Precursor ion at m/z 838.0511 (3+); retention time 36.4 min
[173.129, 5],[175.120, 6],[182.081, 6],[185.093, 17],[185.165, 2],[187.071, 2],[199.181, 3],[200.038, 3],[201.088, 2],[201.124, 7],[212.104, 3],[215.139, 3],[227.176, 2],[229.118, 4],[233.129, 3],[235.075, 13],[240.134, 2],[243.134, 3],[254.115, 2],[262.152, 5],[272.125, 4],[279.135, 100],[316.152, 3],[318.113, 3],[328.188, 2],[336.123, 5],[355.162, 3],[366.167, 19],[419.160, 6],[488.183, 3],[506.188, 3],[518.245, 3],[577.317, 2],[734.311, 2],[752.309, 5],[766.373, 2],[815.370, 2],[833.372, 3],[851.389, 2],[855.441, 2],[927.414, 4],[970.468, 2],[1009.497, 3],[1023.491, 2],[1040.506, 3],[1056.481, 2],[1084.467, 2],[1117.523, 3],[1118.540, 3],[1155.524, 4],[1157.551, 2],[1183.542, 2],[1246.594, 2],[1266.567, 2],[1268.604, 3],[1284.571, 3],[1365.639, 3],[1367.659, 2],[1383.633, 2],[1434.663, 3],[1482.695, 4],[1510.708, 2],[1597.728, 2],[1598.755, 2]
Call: SM[+15.9949]TTSLDVVEGMQFDRGYISPY - 0.90
Modified residues: oxidation on M2; Molecular formula: C109H166N26O38S2; Mass error: +0.7 ppm; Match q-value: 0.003; Observed mass: 2511.131 Da
Fragment matches:
y(1)	182.081
y(2)	279.135
y(3)	366.167
y(7)	855.441
y(8)	970.468
y(9)	1117.523
b(2)	235.075
b(3)	336.123
b(7)	752.309
b(8)	851.389
b(3)-CH4SO	272.125
b(3)-H2O	318.113
b(4)-H2O	419.160
b(5)-H2O	506.188
b(7)-H2O	734.311
b(8)-H2O	833.372
b(17)-NH3²⁺	927.414
SL-CO internal	173.129
SP internal	185.093
EG internal	187.071
SL internal	201.124
LD internal	229.118
SLD internal	316.152
LDV internal	328.188

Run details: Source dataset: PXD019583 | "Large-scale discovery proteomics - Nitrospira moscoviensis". Source organism: Nitrospira moscoviensis. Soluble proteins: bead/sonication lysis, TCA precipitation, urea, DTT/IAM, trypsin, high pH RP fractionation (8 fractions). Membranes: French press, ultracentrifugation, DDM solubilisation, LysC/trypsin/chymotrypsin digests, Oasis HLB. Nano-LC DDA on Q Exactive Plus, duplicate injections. Conditions of this sample: strain: M-1; genome: NZ_CP011801.1; material: cells; medium: NOB mineral salts medium with nitrite; setting: membrane bioreactor, steady state; extract: membrane protein fraction (DDM solubilised). Digestion: trypsin.